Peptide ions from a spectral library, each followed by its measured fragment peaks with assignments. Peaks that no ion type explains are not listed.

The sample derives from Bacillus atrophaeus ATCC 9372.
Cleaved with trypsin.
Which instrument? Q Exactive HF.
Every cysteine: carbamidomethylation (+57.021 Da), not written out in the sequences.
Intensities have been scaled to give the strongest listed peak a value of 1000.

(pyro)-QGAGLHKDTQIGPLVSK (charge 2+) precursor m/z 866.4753
  129.101  342 [y1-H2O]
  234.144  906 [y2]
  333.207  362 [y3]
  519.268  413 [a6]
  543.351  446 [y5]
  547.258  613 [b6]
  600.368  1000 [y6]
  661.874  546 [y12 2+]
  675.358  362 [b7]
  700.364  465 [b14 2+]
  713.438  399 [y7]
  802.446  357 [y16-NH3 2+]
  1019.485  451 [b10]
  1057.575  520 [y10]
  1132.565  544 [b11]
  1185.657  714 [y11]
  1189.582  638 [b12]
  1498.795  531 [b15]
Confidence: very high, 99%

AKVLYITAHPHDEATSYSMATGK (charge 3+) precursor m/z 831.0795
  200.140  695 [b2]
  204.135  281 [y2]
  235.120  172 [internal HP]
  281.198  355 [b3-H2O]
  299.209  529 [b3]
  305.183  420 [y3]
  376.222  331 [y4]
  412.293  226 [b4]
  507.257  141 [y5]
  575.357  140 [b5]
  594.295  168 [y6]
  747.829  264 [y14 2+]
  807.350  218 [y15-H2O 2+]
  842.501  205 [b8-H2O]
  902.396  230 [y17 2+]
  902.898  300 [y17 2+ 13C]
  958.937  341 [y18 2+]
  959.446  520 [y18 2+ 13C]
  997.582  173 [b9]
  1040.475  643 [y19 2+]
  1097.016  526 [y20 2+]
  1097.523  1000 [y20 2+ 13C]
  1146.540  481 [y21 2+]
  1494.642  818 [y14]
Confidence: very high, 99%

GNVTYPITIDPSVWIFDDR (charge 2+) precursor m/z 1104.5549
  172.071  123 [b2]
  175.118  170 [y1]
  215.139  54 [internal IT]
  271.139  91 [b3]
  290.146  114 [y2]
  294.180  72 [internal PIT-H2O]
  312.190  69 [internal PIT]
  354.176  149 [b4-H2O]
  372.185  92 [b4]
  517.239  198 [b5-H2O]
  535.249  86 [b5]
  540.300  121 [internal PITID]
  552.241  62 [y4]
  851.397  71 [y6]
  1134.555  1000 [y9]
  1249.585  283 [y10]
  1362.661  100 [y11]
  1463.709  220 [y12]
  1673.844  687 [y14]
Confidence: very high, 99%

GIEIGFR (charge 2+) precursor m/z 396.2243
  86.097  281 [immonium L/I]
  102.055  44 [immonium E]
  120.081  62 [immonium F]
  143.118  1000 [a2]
  158.092  21 [y1-NH3]
  171.112  212 [b2]
  175.118  71 [y1]
  300.154  40 [b3]
  322.184  23 [y2]
  362.184  23 [y3-NH3]
  379.207  206 [y3]
  492.293  161 [y4]
  603.320  26 [y5-H2O]
  621.333  157 [y5]
Confidence: very high, 99%